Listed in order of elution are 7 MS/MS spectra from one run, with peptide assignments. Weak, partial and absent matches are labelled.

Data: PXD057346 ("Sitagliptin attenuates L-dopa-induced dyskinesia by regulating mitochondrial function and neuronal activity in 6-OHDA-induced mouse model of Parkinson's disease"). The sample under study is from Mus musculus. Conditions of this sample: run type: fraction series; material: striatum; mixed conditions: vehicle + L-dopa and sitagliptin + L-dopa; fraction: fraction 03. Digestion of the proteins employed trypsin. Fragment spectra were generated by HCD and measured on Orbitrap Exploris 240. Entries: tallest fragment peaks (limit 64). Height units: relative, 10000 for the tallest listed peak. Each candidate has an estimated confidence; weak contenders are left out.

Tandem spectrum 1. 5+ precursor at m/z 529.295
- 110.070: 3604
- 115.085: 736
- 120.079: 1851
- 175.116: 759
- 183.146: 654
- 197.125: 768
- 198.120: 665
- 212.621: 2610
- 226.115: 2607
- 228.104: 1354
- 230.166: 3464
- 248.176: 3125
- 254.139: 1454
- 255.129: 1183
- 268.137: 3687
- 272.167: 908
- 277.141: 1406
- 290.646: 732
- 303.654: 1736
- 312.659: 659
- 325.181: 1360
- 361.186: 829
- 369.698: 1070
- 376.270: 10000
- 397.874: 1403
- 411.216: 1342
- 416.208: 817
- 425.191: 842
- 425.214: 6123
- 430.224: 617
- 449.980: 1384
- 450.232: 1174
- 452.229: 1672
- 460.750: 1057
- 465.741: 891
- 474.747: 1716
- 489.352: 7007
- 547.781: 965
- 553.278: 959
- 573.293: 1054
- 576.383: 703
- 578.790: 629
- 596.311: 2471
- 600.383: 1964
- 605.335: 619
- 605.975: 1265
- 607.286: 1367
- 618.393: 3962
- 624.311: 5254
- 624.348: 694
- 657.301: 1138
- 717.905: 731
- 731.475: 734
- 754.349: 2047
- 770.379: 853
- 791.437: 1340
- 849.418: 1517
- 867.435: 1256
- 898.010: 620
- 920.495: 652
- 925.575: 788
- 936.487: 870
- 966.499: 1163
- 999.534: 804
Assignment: RASHTAPQVLFSHREPPLELK(+229.16)
Estimated confidence: 99%
Source protein: Actin-related protein 2/3 complex subunit 2 (Arpc2, Q9CVB6) | Observed mass: 2641.439 Da
Interpreted peaks: y1 +K(+229.16) (376.270); y2 +L (489.352); y3 +E (618.393); y4 +L (731.475); y6 +PP (925.575); y10(2+) (717.905); y11(2+) +F (791.437); b4 (452.229); b5 +T (553.278); b5(2+) (277.141); b6 +A (624.311); b6(2+) (312.659); b7(2+) +P (361.186); b8 +Q (849.418); b8(2+) (425.214); b9(2+) +V (474.747); b15(3+) (573.293); y3-H2O (600.383); b5-H2O(2+) (268.137); b6-NH3 (607.286); b6-H2O(2+) (303.654); b8-H2O(2+) (416.208); b9-H2O(2+) (465.741); b11-NH3(2+) (596.311); internal PQ-CO (198.120); internal PQ (226.115); internal PQV (325.181); immonium H (110.070); immonium F (120.079); whole tag (230.166)

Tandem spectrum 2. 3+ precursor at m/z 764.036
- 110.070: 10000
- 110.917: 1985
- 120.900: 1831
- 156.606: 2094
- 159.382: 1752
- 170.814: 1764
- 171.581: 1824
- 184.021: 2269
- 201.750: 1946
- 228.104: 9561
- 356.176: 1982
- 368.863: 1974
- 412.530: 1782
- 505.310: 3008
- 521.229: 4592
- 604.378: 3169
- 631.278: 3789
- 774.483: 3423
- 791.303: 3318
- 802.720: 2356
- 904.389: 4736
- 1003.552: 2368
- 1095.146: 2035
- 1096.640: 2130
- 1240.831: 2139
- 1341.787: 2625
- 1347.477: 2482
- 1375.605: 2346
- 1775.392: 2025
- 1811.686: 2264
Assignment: (+229.16)-NDGN(+0.98)C(+57.02)IHM(+15.99)VDNGIVEK(+229.16)
Estimated confidence: 60%
Other contenders: (+229.16)-N(+0.98)DGNC(+57.02)IHM(+15.99)VDNGIVEK(+229.16) (prob. 30%)
Too few site-determining ions to place the modification firmly.
Observed mass: 2289.086 Da
Interpreted peaks (first sequence): y2 +EK(+229.16) (505.310); y3 +V (604.378); y5 +GI (774.483); y7 +DN (1003.552); b4 (631.278); b5 +C(+57.02) (791.303); b6 +I (904.389); b7(2+) +H (521.229); immonium H (110.070)

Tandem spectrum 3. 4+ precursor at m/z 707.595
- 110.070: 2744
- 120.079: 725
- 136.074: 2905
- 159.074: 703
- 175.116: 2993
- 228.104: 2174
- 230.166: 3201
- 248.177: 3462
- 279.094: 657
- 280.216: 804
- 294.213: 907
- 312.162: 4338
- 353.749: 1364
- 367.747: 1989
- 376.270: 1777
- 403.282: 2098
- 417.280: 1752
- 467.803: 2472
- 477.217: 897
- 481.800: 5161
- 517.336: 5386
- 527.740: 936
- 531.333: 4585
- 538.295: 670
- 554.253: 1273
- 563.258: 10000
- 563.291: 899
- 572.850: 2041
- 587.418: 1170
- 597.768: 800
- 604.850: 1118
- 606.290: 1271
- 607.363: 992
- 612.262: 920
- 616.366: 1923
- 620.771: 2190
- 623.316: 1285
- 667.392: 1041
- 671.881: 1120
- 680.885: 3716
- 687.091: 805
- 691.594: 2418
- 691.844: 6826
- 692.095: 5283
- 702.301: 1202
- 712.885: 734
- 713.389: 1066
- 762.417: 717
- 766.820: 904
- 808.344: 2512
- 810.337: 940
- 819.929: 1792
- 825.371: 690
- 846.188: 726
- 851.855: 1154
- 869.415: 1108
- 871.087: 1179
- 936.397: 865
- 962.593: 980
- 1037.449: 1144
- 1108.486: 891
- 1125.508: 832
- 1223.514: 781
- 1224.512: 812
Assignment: (+229.16)-K(+229.16)FVEVM(+15.99)SEYN(+0.98)ATQSDYRER
Estimated confidence: 99%
Source protein: Syntaxin-1A (Stx1a, O35526) | Observed mass: 2826.351 Da
Interpreted peaks: y1 +R (175.116); y4 +YRE (623.316); y4(2+) (312.162); y6 +SD (825.371); y7(2+) +Q (477.217); y8(2+) +T (527.740); y9 +A (1125.508); y9(2+) (563.258); y10(2+) +N(+0.98) (620.771); y11(2+) +Y (702.301); y12(2+) +E (766.820); y13(2+) +S (810.337); b1 +(+229.16)-K(+229.16) (587.418); b1(2+) (294.213); b2(2+) +F (367.747); b3(2+) +V (417.280); b4 +E (962.593); b4(2+) (481.800); b5(2+) +V (531.333); b6(2+) +M(+15.99) (604.850); b8(2+) +SE (712.885); y4-NH3 (606.290); y6-NH3 (808.344); y7-NH3 (936.397); y8-NH3 (1037.449); y9-NH3 (1108.486); y9-H2O(2+) (554.253); y10-NH3 (1223.514); y10-NH3(2+) (612.262); precursor-CH4SO(4+) (691.594); internal YN(+0.98) (279.094); immonium F (120.079); immonium Y (136.074); whole tag (230.166); precursor-CH4SO(4+) 13C (691.844); precursor-CH4SO(4+) 13C2 (692.095); b8(2+) 13C (713.389); y10-NH3 13C (1224.512)

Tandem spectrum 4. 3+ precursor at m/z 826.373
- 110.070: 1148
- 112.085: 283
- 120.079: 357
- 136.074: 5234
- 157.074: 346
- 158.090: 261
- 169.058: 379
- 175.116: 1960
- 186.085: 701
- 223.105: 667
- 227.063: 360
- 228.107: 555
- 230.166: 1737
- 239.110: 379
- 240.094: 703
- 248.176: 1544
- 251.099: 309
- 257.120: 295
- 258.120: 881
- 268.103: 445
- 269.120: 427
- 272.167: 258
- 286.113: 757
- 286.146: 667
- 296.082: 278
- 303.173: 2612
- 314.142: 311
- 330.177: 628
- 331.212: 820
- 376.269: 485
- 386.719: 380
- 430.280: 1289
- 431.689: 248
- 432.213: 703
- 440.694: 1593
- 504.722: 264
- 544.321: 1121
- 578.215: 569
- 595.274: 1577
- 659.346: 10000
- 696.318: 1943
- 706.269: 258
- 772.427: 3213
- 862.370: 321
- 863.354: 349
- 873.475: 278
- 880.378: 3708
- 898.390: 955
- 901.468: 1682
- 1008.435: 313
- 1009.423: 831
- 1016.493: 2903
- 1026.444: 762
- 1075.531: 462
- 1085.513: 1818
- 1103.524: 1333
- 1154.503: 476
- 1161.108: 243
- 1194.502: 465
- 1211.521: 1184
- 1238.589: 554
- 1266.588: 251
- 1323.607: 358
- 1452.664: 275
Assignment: (+229.16)-TVNDLEDSYGQQW(+15.99)TYEQR
Estimated confidence: 90%
Source protein: Sodium/potassium-transporting ATPase subunit alpha-3 (Atp1a3, Q6PIC6) | Observed mass: 2476.097 Da
Interpreted peaks: y1 +R (175.116); y2 +Q (303.173); y3 +E (432.213); y4 +Y (595.274); y5 +T (696.318); y6 +W(+15.99) (898.390); y7 +Q (1026.444); y8 +Q (1154.503); y9 +G (1211.521); b1 +(+229.16)-T (331.212); b2 +V (430.280); b3 +N (544.321); b4 +D (659.346); b5 +L (772.427); b6 +E (901.468); b7 +D (1016.493); b8 +S (1103.524); b9 +Y (1266.588); b10 +G (1323.607); y1-NH3 (158.090); y2-NH3 (286.146); y6-H2O (880.378); y6-H2O(2+) (440.694); y7-H2O (1008.435); y7-NH3 (1009.423); y7-H2O(2+) (504.722); y9-NH3 (1194.502); b8-H2O (1085.513); a6 (873.475); a8 (1075.531); a9 (1238.589); internal GQ (186.085); internal SY-CO (223.105); internal SY (251.099); internal QQ (257.120); internal GQQ (314.142); immonium R-NH3 (112.085); immonium Y (136.074); whole tag (230.166)

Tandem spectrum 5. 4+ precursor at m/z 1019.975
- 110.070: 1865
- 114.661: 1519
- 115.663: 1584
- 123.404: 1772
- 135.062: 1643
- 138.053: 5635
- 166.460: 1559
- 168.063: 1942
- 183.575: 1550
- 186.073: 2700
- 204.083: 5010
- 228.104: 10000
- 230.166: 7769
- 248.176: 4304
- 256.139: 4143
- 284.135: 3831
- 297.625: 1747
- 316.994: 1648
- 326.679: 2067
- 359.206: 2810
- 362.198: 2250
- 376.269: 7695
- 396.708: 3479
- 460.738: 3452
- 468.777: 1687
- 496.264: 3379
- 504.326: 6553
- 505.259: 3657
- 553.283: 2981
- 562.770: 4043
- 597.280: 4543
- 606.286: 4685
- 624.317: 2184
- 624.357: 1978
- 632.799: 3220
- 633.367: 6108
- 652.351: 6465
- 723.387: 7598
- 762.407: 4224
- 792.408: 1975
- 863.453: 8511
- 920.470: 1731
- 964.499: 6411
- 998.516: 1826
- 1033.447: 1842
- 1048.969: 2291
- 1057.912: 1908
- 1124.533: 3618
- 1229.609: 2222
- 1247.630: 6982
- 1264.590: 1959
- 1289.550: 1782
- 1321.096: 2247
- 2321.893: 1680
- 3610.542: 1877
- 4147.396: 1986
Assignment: (+229.16)-EHGVASQADSAAPSERFEGPC(+57.02)IDSTPWTTEEQK(+229.16) as its M+1 isotope
Estimated confidence: 99%
Source protein: DnaJ homolog subfamily C member 2 (Dnajc2, P54103) | Observed mass: 4075.871 Da (M+1 peak)
Interpreted peaks: y1 +K(+229.16) (376.269); y2 +Q (504.326); y3 +E (633.367); y4 +E (762.407); y5 +T (863.453); y6 +T (964.499); y8 +PW (1247.630); y8(2+) (624.317); b1 +(+229.16)-E (359.206); b2 +H (496.264); b3 +G (553.283); b4 +V (652.351); b4(2+) (326.679); b5 +A (723.387); b5(2+) (362.198); b8(2+) +SQA (505.259); b9 +D (1124.533); b9(2+) (562.770); b10(2+) +S (606.286); b23(2+) (1321.096); y8-H2O (1229.609); b6-H2O (792.408); b6-H2O(2+) (396.708); b7-H2O (920.470); b7-H2O(2+) (460.738); b10-H2O(2+) (597.280); b11-H2O (1264.590); b11-H2O(2+) (632.799); a4 (624.357); internal PW-CO (256.139); internal PW (284.135); immonium H (110.070); whole tag (230.166)

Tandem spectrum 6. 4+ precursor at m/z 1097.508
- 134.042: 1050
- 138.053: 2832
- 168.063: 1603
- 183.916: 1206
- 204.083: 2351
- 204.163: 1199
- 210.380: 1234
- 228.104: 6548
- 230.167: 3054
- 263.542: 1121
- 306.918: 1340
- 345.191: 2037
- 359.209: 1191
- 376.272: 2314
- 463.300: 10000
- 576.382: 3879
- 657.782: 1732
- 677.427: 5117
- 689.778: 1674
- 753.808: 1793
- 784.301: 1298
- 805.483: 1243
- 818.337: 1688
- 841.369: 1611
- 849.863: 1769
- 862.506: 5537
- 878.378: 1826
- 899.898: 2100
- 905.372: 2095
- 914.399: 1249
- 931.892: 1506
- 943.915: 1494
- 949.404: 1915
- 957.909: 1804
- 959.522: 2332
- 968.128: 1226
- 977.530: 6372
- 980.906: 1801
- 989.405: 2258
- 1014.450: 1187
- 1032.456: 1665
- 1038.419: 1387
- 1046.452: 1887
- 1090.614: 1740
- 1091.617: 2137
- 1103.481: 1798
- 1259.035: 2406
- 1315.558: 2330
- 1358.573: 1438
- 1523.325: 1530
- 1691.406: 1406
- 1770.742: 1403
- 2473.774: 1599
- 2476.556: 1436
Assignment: (+229.16)-DSNM(+15.99)PDSRDDQQQGASLGTSQDNSQTSSLIDGQTLSK(+229.16) as its M+1 isotope
Estimated confidence: 85%
Other contenders: none of these (prob. 15%)
Source protein: Long-chain-fatty-acid--CoA ligase ACSBG1 (Acsbg1, Q99PU5) | Observed mass: 4386.003 Da (M+1 peak)
Interpreted peaks: y1 +K(+229.16) (376.272); y2 +S (463.300); y3 +L (576.382); y4 +T (677.427); y5 +Q (805.483); y6 +G (862.506); y7 +D (977.530); y8 +I (1090.614); b1 +(+229.16)-D (345.191); b6 (905.372); b10(2+) (689.778); b11(2+) +Q (753.808); b16(2+) (989.405); y7-H2O (959.522); b6-CH4SO (841.369); whole tag (230.167); y8 13C (1091.617)

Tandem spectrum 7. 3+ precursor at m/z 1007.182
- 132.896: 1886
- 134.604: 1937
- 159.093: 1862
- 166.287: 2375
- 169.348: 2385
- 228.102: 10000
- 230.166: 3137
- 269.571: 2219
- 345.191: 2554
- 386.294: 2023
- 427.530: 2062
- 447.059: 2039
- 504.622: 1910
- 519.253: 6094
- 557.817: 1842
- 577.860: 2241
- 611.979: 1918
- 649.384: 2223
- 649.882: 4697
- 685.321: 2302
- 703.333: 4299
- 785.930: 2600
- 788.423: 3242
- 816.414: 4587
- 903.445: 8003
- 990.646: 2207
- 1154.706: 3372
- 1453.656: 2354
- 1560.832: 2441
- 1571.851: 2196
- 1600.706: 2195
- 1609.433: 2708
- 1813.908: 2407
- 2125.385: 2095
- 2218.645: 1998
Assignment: (+229.16)-N(+0.98)SSPSISPNTSFASDGSPSPLGGIK(+229.16)R
Estimated confidence: 90%
Source protein: 5'-3' exoribonuclease 2 (Xrn2, Q9DBR1) | Observed mass: 3018.524 Da
Interpreted peaks: y11(2+) (649.384); y14(2+) +ASD (785.930); b1 +(+229.16)-N(+0.98) (345.191); b3 +SS (519.253); b5 +PS (703.333); b6 +I (816.414); b7 +S (903.445); b5-H2O (685.321); a6 (788.423); whole tag (230.166)